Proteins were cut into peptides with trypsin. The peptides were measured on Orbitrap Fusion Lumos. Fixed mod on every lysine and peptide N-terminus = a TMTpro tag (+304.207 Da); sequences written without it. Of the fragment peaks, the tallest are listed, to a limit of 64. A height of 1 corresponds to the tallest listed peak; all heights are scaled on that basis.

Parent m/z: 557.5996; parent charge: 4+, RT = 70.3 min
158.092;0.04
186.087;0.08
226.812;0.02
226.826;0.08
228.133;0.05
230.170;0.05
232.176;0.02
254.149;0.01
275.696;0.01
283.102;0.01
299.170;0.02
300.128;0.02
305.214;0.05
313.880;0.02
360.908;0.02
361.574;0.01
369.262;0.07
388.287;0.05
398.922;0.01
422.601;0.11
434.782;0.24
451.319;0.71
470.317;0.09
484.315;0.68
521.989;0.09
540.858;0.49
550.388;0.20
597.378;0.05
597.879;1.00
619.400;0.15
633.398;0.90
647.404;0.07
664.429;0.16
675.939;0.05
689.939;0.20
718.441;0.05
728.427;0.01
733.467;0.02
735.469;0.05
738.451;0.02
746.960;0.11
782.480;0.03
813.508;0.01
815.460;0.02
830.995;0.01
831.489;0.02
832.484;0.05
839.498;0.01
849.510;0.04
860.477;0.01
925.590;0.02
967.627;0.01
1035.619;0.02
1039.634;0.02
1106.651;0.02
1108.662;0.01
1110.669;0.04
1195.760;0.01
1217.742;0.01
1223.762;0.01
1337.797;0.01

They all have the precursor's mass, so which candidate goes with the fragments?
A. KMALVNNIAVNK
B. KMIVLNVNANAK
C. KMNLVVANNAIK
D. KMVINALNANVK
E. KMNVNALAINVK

It is D, KMVINALNANVK. The number of matched b and y ions is 8 for A, 4 for B, 6 for C, 17 for D and 8 for E.

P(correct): 0.99
Labelled peaks: 158.092: internal-NA-CO | 186.087: internal-NA | 228.133: internal-IN | 275.696: y2++ | 299.170: internal-INA | 300.128: internal-NAN | 305.214: whole tag | 369.262: b1++ | 434.782: b2++ | 451.319: y1 | 484.315: b3++ | 540.858: b4++ | 550.388: y2 | 597.879: b5++ | 633.398: b6++ | 647.404: y3-NH3 | 664.429: y3 | 689.939: b7++ | 718.441: y4-NH3 | 735.469: y4 | 738.451: b8-NH3++ | 746.960: b8++ | 782.480: b9++ | 830.995: b10-NH3++ | 832.484: y5-NH3 | 839.498: b10++ | 849.510: y5 | 967.627: b3